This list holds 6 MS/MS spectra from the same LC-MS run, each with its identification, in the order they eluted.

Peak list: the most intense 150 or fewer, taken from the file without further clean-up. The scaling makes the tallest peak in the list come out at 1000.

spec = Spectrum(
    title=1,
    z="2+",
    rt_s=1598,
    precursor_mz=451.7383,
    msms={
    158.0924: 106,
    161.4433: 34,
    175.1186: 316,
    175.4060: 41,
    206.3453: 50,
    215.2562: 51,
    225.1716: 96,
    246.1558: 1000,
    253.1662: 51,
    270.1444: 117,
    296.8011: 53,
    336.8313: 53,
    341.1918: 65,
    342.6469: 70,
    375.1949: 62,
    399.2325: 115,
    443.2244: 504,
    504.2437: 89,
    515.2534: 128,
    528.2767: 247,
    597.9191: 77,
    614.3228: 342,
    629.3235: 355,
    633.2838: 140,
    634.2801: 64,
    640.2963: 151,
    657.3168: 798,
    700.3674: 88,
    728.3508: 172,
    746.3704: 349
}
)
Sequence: RLEEEAR [confident, 99%]
Molecular formula: C36H63N13O14
Explained peaks: 158.0924 y1-NH3, 175.1186 y1, 246.1558 y2, 253.1662 b2-NH3, 375.1949 y3, 399.2325 b3, 443.2244 p-NH3^2+, 504.2437 y4, 528.2767 b4, 629.3235 a5, 633.2838 y5, 640.2963 b5-NH3, 657.3168 b5, 728.3508 b6, 746.3704 y6

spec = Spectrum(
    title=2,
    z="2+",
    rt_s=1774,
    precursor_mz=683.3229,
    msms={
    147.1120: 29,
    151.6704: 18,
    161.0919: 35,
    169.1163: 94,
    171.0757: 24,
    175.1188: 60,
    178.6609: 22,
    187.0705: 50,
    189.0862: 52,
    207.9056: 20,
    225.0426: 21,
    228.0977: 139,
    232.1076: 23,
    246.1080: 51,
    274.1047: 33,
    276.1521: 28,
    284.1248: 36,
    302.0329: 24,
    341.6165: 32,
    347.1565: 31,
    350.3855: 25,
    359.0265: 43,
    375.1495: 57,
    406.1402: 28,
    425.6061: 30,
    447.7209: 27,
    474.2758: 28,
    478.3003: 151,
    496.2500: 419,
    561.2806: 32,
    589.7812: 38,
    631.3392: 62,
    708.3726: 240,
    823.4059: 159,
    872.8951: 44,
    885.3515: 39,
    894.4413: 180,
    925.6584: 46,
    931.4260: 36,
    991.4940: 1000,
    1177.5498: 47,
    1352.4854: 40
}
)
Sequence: TSGEPADSFGNKR [confident, 99%]
Molecular formula: C56H88N18O22
Explained peaks: 161.0919 a2, 171.0757 b2-H2O, 175.1188 y1, 187.0705 int. GE, 189.0862 b2, 228.0977 b3-H2O, 246.1080 b3, 274.1047 int. SGE, 284.1248 int. GEP, 347.1565 a4, 375.1495 b4, 447.7209 y8^2+, 474.2758 y4, 496.2500 y9^2+, 708.3726 y6, 823.4059 y7, 894.4413 y8, 991.4940 y9, 1177.5498 y11

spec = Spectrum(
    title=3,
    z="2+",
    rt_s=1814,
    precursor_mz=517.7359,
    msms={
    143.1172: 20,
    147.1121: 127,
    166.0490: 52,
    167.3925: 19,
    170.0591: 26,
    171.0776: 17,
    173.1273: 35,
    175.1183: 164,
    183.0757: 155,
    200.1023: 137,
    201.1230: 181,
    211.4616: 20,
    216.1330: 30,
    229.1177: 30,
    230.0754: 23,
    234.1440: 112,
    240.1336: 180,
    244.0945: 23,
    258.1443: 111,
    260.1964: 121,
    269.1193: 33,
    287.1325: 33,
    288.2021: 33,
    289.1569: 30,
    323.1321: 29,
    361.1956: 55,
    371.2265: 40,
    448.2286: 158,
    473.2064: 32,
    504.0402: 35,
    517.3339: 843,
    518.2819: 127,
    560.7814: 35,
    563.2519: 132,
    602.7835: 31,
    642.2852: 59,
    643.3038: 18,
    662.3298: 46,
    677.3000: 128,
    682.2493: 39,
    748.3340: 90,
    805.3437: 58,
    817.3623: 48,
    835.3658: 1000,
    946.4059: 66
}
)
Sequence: AQSANDSWR [confident, 99%]
Molecular formula: C42H63N15O16
Explained peaks: 175.1183 y1, 183.0757 b2-NH3, 200.1023 b2, 230.0754 int. ND, 287.1325 b3, 361.1956 y2, 448.2286 y3, 473.2064 y8-H2O^2+, 563.2519 y4, 677.3000 y5, 748.3340 y6, 817.3623 y7-H2O, 835.3658 y7, 946.4059 y8-NH3

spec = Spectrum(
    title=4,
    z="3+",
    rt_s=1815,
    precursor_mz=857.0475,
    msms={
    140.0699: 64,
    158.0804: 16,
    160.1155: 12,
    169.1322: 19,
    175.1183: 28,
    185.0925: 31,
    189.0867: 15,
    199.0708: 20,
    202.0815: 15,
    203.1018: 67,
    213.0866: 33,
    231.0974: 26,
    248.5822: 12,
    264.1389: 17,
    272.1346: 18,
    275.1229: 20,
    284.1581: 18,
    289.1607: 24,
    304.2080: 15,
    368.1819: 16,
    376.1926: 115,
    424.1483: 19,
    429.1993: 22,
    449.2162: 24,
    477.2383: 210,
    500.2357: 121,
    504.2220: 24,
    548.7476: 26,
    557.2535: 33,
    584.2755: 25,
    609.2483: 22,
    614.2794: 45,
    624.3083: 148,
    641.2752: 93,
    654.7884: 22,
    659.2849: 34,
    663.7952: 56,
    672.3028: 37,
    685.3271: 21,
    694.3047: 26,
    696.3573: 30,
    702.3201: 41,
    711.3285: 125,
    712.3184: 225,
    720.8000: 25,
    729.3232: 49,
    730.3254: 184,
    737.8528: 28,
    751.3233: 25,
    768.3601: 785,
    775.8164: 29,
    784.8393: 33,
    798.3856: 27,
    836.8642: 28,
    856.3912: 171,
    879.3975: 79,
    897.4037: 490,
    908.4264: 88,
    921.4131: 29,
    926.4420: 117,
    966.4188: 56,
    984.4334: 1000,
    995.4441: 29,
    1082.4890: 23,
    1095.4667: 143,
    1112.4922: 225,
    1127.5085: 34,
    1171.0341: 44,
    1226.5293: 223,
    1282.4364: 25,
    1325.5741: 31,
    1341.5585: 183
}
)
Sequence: ETPGHHAPVSNTDNQSEGSFTSNR [confident, 99%]
Molecular formula: C104H157N35O42
Explained peaks: 175.1183 y1, 189.0867 int. TS, 202.0815 int. SN, 203.1018 a2, 213.0866 b2-H2O, 231.0974 b2, 272.1346 y2-NH3, 275.1229 int. HH, 284.1581 int. PVS, 289.1607 y2, 376.1926 y3, 429.1993 int. PGHH, 477.2383 y4, 500.2357 int. PGHHA, 504.2220 b5-H2O, 614.2794 int. PVSNTD, 624.3083 y5, 641.2752 b6-H2O, 659.2849 b6, 663.7952 b13-NH3^2+, 672.3028 b13^2+, 694.3047 y6-NH3, 712.3184 b7-H2O, 720.8000 b14-NH3^2+, 729.3232 b14^2+, 730.3254 b7, 751.3233 y7-NH3, 768.3601 y7, 784.8393 b15-NH3^2+, 836.8642 b16^2+, 879.3975 y8-H2O, 897.4037 y8, 908.4264 b9-H2O, 926.4420 b9, 966.4188 y9-H2O, 984.4334 y9, 1095.4667 y10-NH3, 1112.4922 y10, 1127.5085 b11, 1226.5293 y11, 1325.5741 b13-H2O, 1341.5585 y12

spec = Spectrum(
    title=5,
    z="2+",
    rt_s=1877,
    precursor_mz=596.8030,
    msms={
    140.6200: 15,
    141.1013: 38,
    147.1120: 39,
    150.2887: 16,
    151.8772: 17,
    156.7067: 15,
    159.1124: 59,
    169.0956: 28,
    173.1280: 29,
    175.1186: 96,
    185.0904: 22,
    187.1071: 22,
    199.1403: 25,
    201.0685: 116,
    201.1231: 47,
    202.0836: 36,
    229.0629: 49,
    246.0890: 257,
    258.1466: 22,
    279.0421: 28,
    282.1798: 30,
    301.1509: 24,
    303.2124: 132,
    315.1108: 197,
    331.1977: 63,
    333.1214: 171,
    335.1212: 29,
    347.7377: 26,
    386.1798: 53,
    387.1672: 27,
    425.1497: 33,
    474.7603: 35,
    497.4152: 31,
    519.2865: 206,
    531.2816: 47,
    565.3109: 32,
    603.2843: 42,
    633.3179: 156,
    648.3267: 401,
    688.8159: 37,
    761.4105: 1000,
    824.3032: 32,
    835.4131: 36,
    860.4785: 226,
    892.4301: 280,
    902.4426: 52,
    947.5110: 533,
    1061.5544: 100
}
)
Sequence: MNSVLETDRK [confident, 99%]
Molecular formula: C48H85N15O18S
Explained peaks: 147.1120 y1, 159.1124 int. SV-CO, 169.0956 int. SV-H2O, 187.1071 int. SV, 229.0629 b2-NH3, 246.0890 b2, 301.1509 int. NSV, 303.2124 y2, 315.1108 b3-H2O, 333.1214 b3, 519.2865 y4, 531.2816 y9^2+, 648.3267 y5, 761.4105 y6, 860.4785 y7, 947.5110 y8, 1061.5544 y9

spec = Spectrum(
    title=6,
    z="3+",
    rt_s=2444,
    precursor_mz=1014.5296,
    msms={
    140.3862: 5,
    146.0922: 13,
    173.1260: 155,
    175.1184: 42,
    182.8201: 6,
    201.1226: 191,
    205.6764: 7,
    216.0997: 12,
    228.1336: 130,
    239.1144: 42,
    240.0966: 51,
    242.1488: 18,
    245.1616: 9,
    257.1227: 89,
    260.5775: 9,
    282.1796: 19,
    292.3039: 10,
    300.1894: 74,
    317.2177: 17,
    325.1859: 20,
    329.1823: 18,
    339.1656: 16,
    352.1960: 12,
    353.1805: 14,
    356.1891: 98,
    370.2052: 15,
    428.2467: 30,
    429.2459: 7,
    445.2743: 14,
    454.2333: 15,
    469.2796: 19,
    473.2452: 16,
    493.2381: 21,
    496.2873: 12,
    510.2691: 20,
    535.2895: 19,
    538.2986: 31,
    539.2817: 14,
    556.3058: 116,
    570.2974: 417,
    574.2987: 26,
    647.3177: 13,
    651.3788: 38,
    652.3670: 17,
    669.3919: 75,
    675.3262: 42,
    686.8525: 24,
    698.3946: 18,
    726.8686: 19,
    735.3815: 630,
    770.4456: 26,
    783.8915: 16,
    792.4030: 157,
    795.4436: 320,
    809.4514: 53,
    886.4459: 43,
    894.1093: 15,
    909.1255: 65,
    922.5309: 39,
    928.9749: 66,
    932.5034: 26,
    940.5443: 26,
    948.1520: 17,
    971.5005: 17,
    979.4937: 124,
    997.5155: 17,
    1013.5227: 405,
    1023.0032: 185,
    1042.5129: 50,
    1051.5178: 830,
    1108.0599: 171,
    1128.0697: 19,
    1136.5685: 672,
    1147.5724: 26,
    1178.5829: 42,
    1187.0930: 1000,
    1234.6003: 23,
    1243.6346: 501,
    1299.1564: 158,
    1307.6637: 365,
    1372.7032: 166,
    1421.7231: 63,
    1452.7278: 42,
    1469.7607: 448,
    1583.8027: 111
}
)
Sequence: SIVQQLTGLGSTSSVNPPQTNHPKPPNSR [confident, 99%]
Molecular formula: C129H213N41O44
Explained peaks: 173.1260 a2, 175.1184 y1, 201.1226 b2, 228.1336 int. VQ, 242.1488 int. QL, 257.1227 int. QQ, 282.1796 b3-H2O, 300.1894 b3, 329.1823 int. TGLG, 356.1891 int. VQQ, 370.2052 int. QQL, 428.2467 b4, 429.2459 b4 iso1, 473.2452 y4, 538.2986 b5-H2O, 539.2817 b5-NH3, 556.3058 b5, 570.2974 y5, 574.2987 y10^2+, 651.3788 b6-H2O, 652.3670 b6-NH3, 669.3919 b6, 686.8525 y12^2+, 698.3946 y6, 726.8686 y13-NH3^2+, 735.3815 y13^2+, 770.4456 b7, 783.8915 y14-NH3^2+, 792.4030 y14^2+, 795.4436 y7, 809.4514 b8-H2O, 922.5309 b9-H2O, 928.9749 y17^2+, 932.5034 y8, 940.5443 b9, 979.4937 y18^2+, 1023.0032 y19^2+, 1042.5129 y20-H2O^2+, 1051.5178 y20^2+, 1108.0599 y21^2+, 1128.0697 y22-NH3^2+, 1136.5685 y22^2+, 1178.5829 y23-NH3^2+, 1187.0930 y23^2+, 1243.6346 y24^2+, 1299.1564 y25-NH3^2+, 1307.6637 y25^2+, 1372.7032 y12, 1452.7278 y13-NH3, 1469.7607 y13, 1583.8027 y14

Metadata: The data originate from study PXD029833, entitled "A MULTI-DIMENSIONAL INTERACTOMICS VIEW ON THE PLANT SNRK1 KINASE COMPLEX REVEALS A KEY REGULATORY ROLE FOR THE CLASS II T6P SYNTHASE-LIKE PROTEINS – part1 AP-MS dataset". Taxonomy: Arabidopsis thaliana. Digestion: trypsin.